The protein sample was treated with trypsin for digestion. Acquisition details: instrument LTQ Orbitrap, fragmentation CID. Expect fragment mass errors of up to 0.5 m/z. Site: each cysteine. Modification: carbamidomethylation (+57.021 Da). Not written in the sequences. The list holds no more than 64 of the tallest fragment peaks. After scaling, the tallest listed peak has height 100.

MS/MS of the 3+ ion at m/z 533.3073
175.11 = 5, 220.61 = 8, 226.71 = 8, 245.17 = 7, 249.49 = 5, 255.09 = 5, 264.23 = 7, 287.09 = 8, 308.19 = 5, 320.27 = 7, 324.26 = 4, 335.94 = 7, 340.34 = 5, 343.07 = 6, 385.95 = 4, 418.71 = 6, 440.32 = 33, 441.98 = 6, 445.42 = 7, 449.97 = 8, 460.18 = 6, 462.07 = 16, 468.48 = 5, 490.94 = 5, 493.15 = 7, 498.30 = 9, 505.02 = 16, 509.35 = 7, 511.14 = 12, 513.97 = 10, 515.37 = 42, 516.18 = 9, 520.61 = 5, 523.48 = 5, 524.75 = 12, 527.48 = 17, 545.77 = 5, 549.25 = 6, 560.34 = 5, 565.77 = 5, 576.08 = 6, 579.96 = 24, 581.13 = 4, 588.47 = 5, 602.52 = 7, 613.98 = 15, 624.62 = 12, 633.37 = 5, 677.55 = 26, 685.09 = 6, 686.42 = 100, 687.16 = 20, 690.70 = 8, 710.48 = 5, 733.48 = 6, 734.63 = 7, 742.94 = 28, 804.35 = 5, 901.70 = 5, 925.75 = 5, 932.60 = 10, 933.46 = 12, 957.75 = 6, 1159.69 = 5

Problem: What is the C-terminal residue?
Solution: Arginine [R].

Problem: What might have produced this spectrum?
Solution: LLGNFKLDGISPAPR - 99%

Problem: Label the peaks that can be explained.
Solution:
y1 175.11
y4 440.32
y4++ 220.61
y13++ 686.42
y14++ 742.94
b8 901.70
b11++ 579.96
y5-H2O 509.35
y13-H2O++ 677.55

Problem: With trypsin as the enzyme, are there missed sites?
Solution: 1, C-terminal to K6.

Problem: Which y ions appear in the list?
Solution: y1, y4, y13 and y14.

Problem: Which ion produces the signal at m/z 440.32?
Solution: At m/z 440.32: y4, corresponding to the last 4 residues (PAPR), charge 1+.